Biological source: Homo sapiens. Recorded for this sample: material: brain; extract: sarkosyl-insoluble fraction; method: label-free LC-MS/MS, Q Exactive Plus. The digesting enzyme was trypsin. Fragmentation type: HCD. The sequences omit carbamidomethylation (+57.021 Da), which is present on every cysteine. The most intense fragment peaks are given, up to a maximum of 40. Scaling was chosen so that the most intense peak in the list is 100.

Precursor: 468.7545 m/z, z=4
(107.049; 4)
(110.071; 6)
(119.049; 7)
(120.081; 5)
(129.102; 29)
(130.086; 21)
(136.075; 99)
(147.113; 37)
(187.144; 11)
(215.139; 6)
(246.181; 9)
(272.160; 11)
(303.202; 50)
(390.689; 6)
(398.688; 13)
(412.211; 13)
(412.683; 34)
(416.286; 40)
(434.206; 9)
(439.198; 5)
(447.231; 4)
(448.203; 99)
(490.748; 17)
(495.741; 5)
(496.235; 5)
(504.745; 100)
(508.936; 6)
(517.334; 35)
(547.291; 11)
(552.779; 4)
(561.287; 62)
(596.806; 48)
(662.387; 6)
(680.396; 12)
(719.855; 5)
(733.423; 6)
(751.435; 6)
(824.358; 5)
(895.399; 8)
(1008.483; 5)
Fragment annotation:
110.071 → imm. H
129.102 → y1-H2O
130.086 → y1-NH3
136.075 → imm. Y
147.113 → y1
187.144 → TL-CO internal
215.139 → TL internal
246.181 → y2
272.160 → TLG internal
303.202 → y3
412.683 → b7²⁺
416.286 → y4
439.198 → b8-H2O²⁺
448.203 → b8²⁺
495.741 → b9-H2O²⁺
496.235 → b9-NH3²⁺
504.745 → b9²⁺
517.334 → y5
552.779 → b10-NH3²⁺
561.287 → b10²⁺
596.806 → b11²⁺
662.387 → y6-H2O
680.396 → y6
719.855 → b13-H2O²⁺
733.423 → y7-H2O
751.435 → y7
824.358 → b7
895.399 → b8
1008.483 → b9
Sequence: N(deam)GQTREHALLAYTLGVK
Est. probability: 0.90
Chemical formula: C82H134N24O26 | Matched intensity: 89%